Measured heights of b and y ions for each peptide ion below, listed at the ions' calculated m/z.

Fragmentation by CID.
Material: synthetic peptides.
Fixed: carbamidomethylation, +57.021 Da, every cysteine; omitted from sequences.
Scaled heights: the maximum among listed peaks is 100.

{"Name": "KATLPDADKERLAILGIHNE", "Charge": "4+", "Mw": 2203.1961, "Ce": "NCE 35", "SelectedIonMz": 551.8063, "ions": [[200.0848,1,"y3 2+"],[200.1394,1,"b2"],[256.1656,1,"b5 2+"],[256.6268,1,"y4 2+"],[262.1034,10,"y2"],[285.1375,1,"y5 2+"],[301.1870,1,"b3"],[314.1748,1,"b9 3+"],[341.6796,4,"y6 2+"],[349.1976,1,"b7 2+"],[357.1890,1,"b10 3+"],[379.2242,2,"y10 3+"],[398.2216,2,"y7 2+"],[399.1623,11,"y3"],[406.7111,1,"b8 2+"],[409.2227,1,"b11 3+"],[414.2711,6,"b4"],[422.2385,1,"y11 3+"],[433.7402,1,"y8 2+"],[446.9174,1,"b12 3+"],[464.9368,24,"y12 3+"],[470.5964,4,"b13 3+"],[470.7585,4,"b9 2+"],[490.2822,1,"y9 2+"],[503.2791,4,"y13 3+"],[508.2911,9,"b14 3+"],[511.3239,42,"b5"],[512.2463,6,"y4"],[526.9581,100,"y14 3+"],[535.2798,1,"b10 2+"],[565.3004,3,"y15 3+"],[568.3328,3,"y10 2+"],[569.2678,24,"y5"],[602.6876,3,"b17 3+"],[613.3304,1,"b11 2+"],[626.3508,26,"b6"],[632.8541,14,"y11 2+"],[635.3461,6,"y17 3+"],[682.3519,15,"y6"],[696.9016,19,"y12 2+"],[697.3879,19,"b7"],[705.3910,9,"b13 2+"],[754.4150,10,"y13 2+"],[761.9330,16,"b14 2+"],[789.9335,5,"y14 2+"],[795.4359,6,"y7"],[812.4149,6,"b8"],[818.4750,2,"b15 2+"],[846.9858,10,"b16 2+"],[847.4470,10,"y15 2+"],[866.4730,1,"y8"],[895.9734,41,"y16 2+"],[903.5278,19,"b17 2+"],[940.5098,1,"b9"],[952.5154,2,"y17 2+"],[972.0573,1,"b18 2+"],[979.5571,1,"y9"],[1003.0393,1,"y18 2+"],[1069.5524,1,"b10"],[1135.6582,1,"y10"],[1392.7958,1,"y12"]]}

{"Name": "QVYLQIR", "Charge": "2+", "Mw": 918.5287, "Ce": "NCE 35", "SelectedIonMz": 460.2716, "ions": [[175.1190,22,"y1"],[228.1343,13,"b2"],[265.1765,1,"y4 2+"],[288.2030,75,"y2"],[346.7081,63,"y5 2+"],[391.1976,4,"b3"],[396.2423,1,"y6 2+"],[416.2616,100,"y3"],[504.2816,3,"b4"],[529.3456,37,"y4"],[632.3402,3,"b5"],[692.4090,58,"y5"],[745.4243,3,"b6"],[791.4774,2,"y6"]]}

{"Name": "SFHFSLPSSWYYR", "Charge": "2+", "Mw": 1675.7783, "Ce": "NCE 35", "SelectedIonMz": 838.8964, "ions": [[235.1077,1,"b2"],[338.1823,1,"y2"],[360.1792,1,"b6 2+"],[372.1666,14,"b3"],[431.1981,1,"y6 2+"],[452.2216,1,"b8 2+"],[501.2456,4,"y3"],[519.2350,11,"b4"],[536.2665,1,"y8 2+"],[606.2671,9,"b5"],[653.3168,1,"y10 2+"],[670.3090,1,"b11 2+"],[687.3250,3,"y4"],[719.3511,31,"b6"],[721.8462,60,"y11 2+"],[774.3569,2,"y5"],[795.3804,2,"y12 2+"],[816.4039,1,"b7"],[861.3890,3,"y6"],[903.4359,1,"b8"],[958.4418,100,"y7"],[990.4680,1,"b9"],[1071.5258,15,"y8"],[1158.5579,38,"y9"],[1176.5472,2,"b10"],[1305.6262,23,"y10"],[1339.6106,1,"b11"],[1442.6852,1,"y11"],[1502.6740,1,"b12"]]}

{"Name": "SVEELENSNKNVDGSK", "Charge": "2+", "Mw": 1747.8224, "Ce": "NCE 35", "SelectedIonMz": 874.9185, "ions": [[291.1663,46,"y3"],[316.1503,5,"b3"],[406.1932,30,"y4"],[431.2249,1,"y8 2+"],[445.1929,14,"b4"],[474.7409,2,"y9 2+"],[505.2617,15,"y5"],[531.7623,4,"y10 2+"],[558.2770,14,"b5"],[565.7698,1,"b10 2+"],[596.2836,6,"y11 2+"],[619.3046,48,"y6"],[622.7913,4,"b11 2+"],[652.8257,22,"y12 2+"],[672.3255,5,"b12 2+"],[687.3196,14,"b6"],[717.3470,29,"y13 2+"],[747.3995,23,"y7"],[758.3497,3,"b14 2+"],[781.8683,53,"y14 2+"],[801.3625,12,"b7"],[831.4025,14,"y15 2+"],[861.4424,24,"y8"],[888.3945,9,"b8"],[948.4745,48,"y9"],[1002.4374,4,"b9"],[1062.5175,90,"y10"],[1130.5323,4,"b10"],[1191.5601,67,"y11"],[1244.5753,10,"b11"],[1304.6440,28,"y12"],[1343.6438,39,"b12"],[1433.6866,8,"y13"],[1458.6707,100,"b13"],[1515.6921,6,"b14"],[1562.7292,3,"y14"],[1602.7242,6,"b15"]]}

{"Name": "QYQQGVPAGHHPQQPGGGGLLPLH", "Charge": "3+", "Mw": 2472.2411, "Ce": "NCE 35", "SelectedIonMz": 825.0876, "ions": [[240.1525,2,"y4 2+"],[269.1608,4,"y2"],[292.1292,6,"b2"],[325.2052,6,"y6 2+"],[366.2136,100,"y3"],[382.2267,1,"y8 2+"],[420.1878,10,"b3"],[459.2638,7,"y10 2+"],[479.2976,10,"y4"],[523.2931,2,"y11 2+"],[548.2463,10,"b4"],[587.3224,10,"y12 2+"],[592.3817,8,"y5"],[602.2863,8,"b11 2+"],[605.2678,7,"b5"],[635.8488,83,"y13 2+"],[649.4032,17,"y6"],[704.3362,76,"b6"],[704.3782,76,"y14 2+"],[706.4246,41,"y7"],[714.8420,14,"b13 2+"],[763.4461,27,"y8"],[772.9077,36,"y15 2+"],[801.3890,55,"b7"],[801.4184,55,"y16 2+"],[836.9370,7,"y17 2+"],[872.4261,9,"b8"],[912.9299,6,"b18 2+"],[917.5203,93,"y10"],[929.4476,8,"b9"],[1091.5669,26,"y22 2+"],[1173.0985,2,"y23 2+"],[1173.6375,17,"y12"],[1203.5654,21,"b11"],[1270.6902,39,"y13"],[1300.6182,3,"b12"],[1407.7491,4,"y14"],[1428.6768,1,"b13"],[1601.8296,1,"y16"],[1672.8667,1,"y17"],[1767.8309,1,"b17"]]}

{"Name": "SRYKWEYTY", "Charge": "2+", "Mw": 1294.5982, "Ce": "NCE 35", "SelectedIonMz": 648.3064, "ions": [[182.0812,1,"y1"],[244.1404,11,"b2"],[268.1530,1,"b4 2+"],[283.1288,35,"y2"],[361.1927,6,"b5 2+"],[407.2037,9,"b3"],[425.7140,10,"b6 2+"],[445.2082,4,"y6 2+"],[446.1922,13,"y3"],[507.2456,52,"b7 2+"],[526.7398,6,"y7 2+"],[535.2987,100,"b4"],[557.7695,93,"b8 2+"],[575.2347,4,"y4"],[604.7904,2,"y8 2+"],[721.3780,29,"b5"],[761.3141,6,"y5"],[850.4206,78,"b6"],[889.4091,3,"y6"],[1013.4839,58,"b7"],[1052.4724,7,"y7"],[1114.5316,4,"b8"]]}

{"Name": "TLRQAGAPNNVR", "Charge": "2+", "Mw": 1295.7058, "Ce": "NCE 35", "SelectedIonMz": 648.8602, "ions": [[215.1390,1,"b2"],[274.1874,1,"y2"],[364.1959,1,"y7 2+"],[371.2401,14,"b3"],[388.2303,4,"y3"],[398.2272,5,"b8 2+"],[455.2487,3,"b9 2+"],[499.2987,2,"b4"],[502.2732,1,"y4"],[512.2701,6,"b10 2+"],[541.7943,8,"y10 2+"],[561.8044,7,"b11 2+"],[570.3358,4,"b5"],[598.3364,7,"y11 2+"],[599.3260,20,"y5"],[627.3573,100,"b6"],[670.3631,8,"y6"],[698.3944,24,"b7"],[727.3846,19,"y7"],[795.4471,1,"b8"],[798.4217,17,"y8"],[909.4901,11,"b9"],[926.4802,32,"y9"],[1023.5330,9,"b10"],[1082.5814,2,"y10"],[1122.6014,12,"b11"]]}

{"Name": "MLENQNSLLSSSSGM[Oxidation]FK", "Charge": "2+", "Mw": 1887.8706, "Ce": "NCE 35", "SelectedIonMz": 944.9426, "ions": [[294.1812,2,"y2"],[374.1744,3,"b3"],[441.2166,2,"y3"],[480.2288,1,"y9 2+"],[488.2173,3,"b4"],[498.2381,8,"y4"],[536.7708,1,"y10 2+"],[580.2868,1,"y11 2+"],[585.2701,12,"y5"],[616.2759,7,"b5"],[637.3083,1,"y12 2+"],[672.3021,20,"y6"],[701.3376,1,"y13 2+"],[730.3188,6,"b6"],[758.3590,3,"y14 2+"],[759.3342,41,"y7"],[817.3509,6,"b7"],[822.8803,11,"y15 2+"],[846.3662,100,"y8"],[879.4224,6,"y16 2+"],[930.4349,9,"b8"],[959.4503,49,"y9"],[1043.5190,17,"b9"],[1072.5343,20,"y10"],[1130.5510,7,"b10"],[1159.5664,23,"y11"],[1217.5830,4,"b11"],[1273.6093,24,"y12"],[1304.6151,2,"b12"],[1391.6471,2,"b13"],[1401.6678,7,"y13"],[1448.6686,1,"b14"],[1515.7108,9,"y14"],[1595.7040,3,"b15"],[1644.7534,2,"y15"],[1742.7723,2,"b16"]]}

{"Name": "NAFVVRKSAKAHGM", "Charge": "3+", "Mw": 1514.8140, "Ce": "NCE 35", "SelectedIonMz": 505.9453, "ions": [[150.0583,1,"y1"],[186.0873,6,"b2"],[207.0798,2,"y2"],[208.0916,1,"y4 2+"],[272.1390,1,"y5 2+"],[307.6576,1,"y6 2+"],[333.1557,12,"b3"],[344.1387,2,"y3"],[344.2005,2,"b6 2+"],[351.1736,4,"y7 2+"],[408.2480,1,"b7 2+"],[415.1758,3,"y4"],[415.2211,3,"y8 2+"],[432.2242,6,"b4"],[451.7640,4,"b8 2+"],[487.2825,3,"b9 2+"],[493.2716,3,"y9 2+"],[531.2925,1,"b5"],[542.8058,17,"y10 2+"],[543.2708,15,"y5"],[551.3300,1,"b10 2+"],[586.8486,1,"b11 2+"],[592.3400,38,"y11 2+"],[614.3079,4,"y6"],[655.3780,10,"b12 2+"],[665.8743,100,"y12 2+"],[683.8887,2,"b13 2+"],[687.3937,1,"b6"],[701.3399,21,"y7"],[701.3928,21,"y13 2+"],[815.4886,2,"b7"],[829.4349,1,"y8"],[902.5207,1,"b8"],[973.5578,1,"b9"],[1084.6044,1,"y10"],[1101.6527,1,"b10"],[1172.6898,1,"b11"]]}

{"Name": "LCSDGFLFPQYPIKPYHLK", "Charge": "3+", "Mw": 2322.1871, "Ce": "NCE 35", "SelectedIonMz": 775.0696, "ions": [[260.1969,1,"y2"],[274.1220,18,"b2"],[329.1896,1,"y5 2+"],[361.1540,3,"b3"],[393.2371,1,"y6 2+"],[397.2558,2,"y3"],[476.1810,12,"b4"],[498.3055,8,"y8 2+"],[533.2025,2,"b5"],[560.3191,1,"y4"],[579.8372,4,"y9 2+"],[643.8664,3,"y10 2+"],[657.3719,5,"y5"],[680.2708,16,"b6"],[692.3928,100,"y11 2+"],[765.9270,91,"y12 2+"],[793.3549,7,"b7"],[940.4233,15,"b8"],[963.9766,1,"b16 2+"],[995.6036,6,"y8"],[1032.5060,2,"b17 2+"],[1089.0481,2,"b18 2+"],[1158.6670,1,"y9"],[1165.5347,1,"b10"],[1286.7256,1,"y10"],[1328.5980,2,"b11"],[1383.7783,1,"y11"],[1538.7349,1,"b13"]]}

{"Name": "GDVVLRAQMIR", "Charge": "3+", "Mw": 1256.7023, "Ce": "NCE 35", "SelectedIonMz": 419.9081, "ions": [[173.0557,4,"b2"],[175.1190,1,"y1"],[210.1254,1,"y3 2+"],[272.1241,13,"b3"],[274.1547,1,"y4 2+"],[288.2030,1,"y2"],[309.6732,1,"y5 2+"],[320.6925,2,"b6 2+"],[356.2110,1,"b7 2+"],[371.1925,10,"b4"],[387.7238,12,"y6 2+"],[419.2435,1,"y3"],[420.2403,1,"b8 2+"],[444.2658,94,"y7 2+"],[484.2766,3,"b5"],[493.8000,100,"y8 2+"],[542.3026,1,"b10 2+"],[543.3342,40,"y9 2+"],[547.3021,1,"y4"],[618.3392,2,"y5"],[640.3777,1,"b6"],[711.4148,1,"b7"],[774.4403,1,"y6"],[839.4734,1,"b8"],[970.5139,1,"b9"]]}

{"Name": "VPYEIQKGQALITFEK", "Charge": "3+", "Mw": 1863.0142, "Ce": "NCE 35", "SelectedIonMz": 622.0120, "ions": [[197.1284,2,"b2"],[212.1155,1,"y3 2+"],[276.1554,1,"y2"],[319.1814,1,"y5 2+"],[360.1918,2,"b3"],[375.7234,1,"y6 2+"],[411.2420,1,"y7 2+"],[423.2238,2,"y3"],[429.7396,1,"b7 2+"],[458.2504,1,"b8 2+"],[475.2713,1,"y8 2+"],[489.2344,4,"b4"],[503.7820,3,"y9 2+"],[522.2797,2,"b9 2+"],[524.2715,8,"y4"],[567.8295,4,"y10 2+"],[602.3184,5,"b5"],[614.3402,1,"b11 2+"],[631.8588,5,"y11 2+"],[637.3555,12,"y5"],[670.8823,3,"b12 2+"],[688.4008,20,"y12 2+"],[721.4061,1,"b13 2+"],[730.3770,6,"b6"],[750.4396,10,"y6"],[752.9221,46,"y13 2+"],[794.9403,1,"b14 2+"],[821.4767,11,"y7"],[834.4538,100,"y14 2+"],[858.4720,4,"b7"],[859.4616,4,"b15 2+"],[882.9802,40,"y15 2+"],[915.4935,1,"b8"],[949.5353,2,"y8"],[1006.5568,8,"y9"],[1043.5520,1,"b9"],[1114.5891,1,"b10"],[1134.6517,2,"y10"],[1227.6732,1,"b11"],[1262.7103,1,"y11"],[1340.7573,1,"b12"],[1375.7944,1,"y12"],[1441.8049,1,"b13"],[1504.8369,1,"y13"]]}